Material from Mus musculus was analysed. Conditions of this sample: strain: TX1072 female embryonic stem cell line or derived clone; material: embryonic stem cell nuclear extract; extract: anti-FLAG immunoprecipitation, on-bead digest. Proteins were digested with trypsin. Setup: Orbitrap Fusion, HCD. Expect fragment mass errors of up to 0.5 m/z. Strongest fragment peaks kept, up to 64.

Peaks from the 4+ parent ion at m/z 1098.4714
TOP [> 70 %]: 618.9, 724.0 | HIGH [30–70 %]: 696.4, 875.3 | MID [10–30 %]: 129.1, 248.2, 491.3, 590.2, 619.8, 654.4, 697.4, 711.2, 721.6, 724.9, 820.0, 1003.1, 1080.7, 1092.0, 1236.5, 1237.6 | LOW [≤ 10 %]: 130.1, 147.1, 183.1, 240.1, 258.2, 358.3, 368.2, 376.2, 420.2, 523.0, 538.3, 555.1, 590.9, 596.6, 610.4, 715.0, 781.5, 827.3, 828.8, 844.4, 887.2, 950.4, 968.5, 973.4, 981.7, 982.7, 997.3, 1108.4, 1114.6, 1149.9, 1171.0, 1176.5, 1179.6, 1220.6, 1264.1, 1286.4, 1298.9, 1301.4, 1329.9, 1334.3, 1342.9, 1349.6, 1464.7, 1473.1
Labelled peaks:
147.1 → y1
248.2 → y2
376.2 → y3
491.3 → y4
654.4 → y5
968.5 → y7
1179.6 → y9
590.2 → y9(2+)
1236.5 → y10
618.9 → y10(2+)
1349.6 → y11
724.0 → y12(2+)
781.5 → y13(2+)
1003.1 → y27(3+)
258.2 → b2
696.4 → b6
721.6 → b14(2+)
1108.4 → b21(2+)
820.0 → b24(3+)
1473.1 → b28(2+)
982.7 → b28(3+)
129.1 → y1-H2O
950.4 → y7-H2O
240.1 → b2-H2O
368.2 → b3-H2O
697.4 → b6 iso1
1237.6 → y10 iso1
Hits: {"QEKPVNGEDKGDSGVDTQNSEGNADEEDPLGPNC(triox)YYDKTK": "85%"}
Modified residues: trioxidation on C34 | Monoisotopic mass: 4389.8575 Da | Explained intensity: 62% | Protein's organism: Mus musculus | Stretches of unproven order: Q1-E2, K3-N6, G7-S13, V15-E21, G22-A24, D25-E27, P32-N33, C34-Y35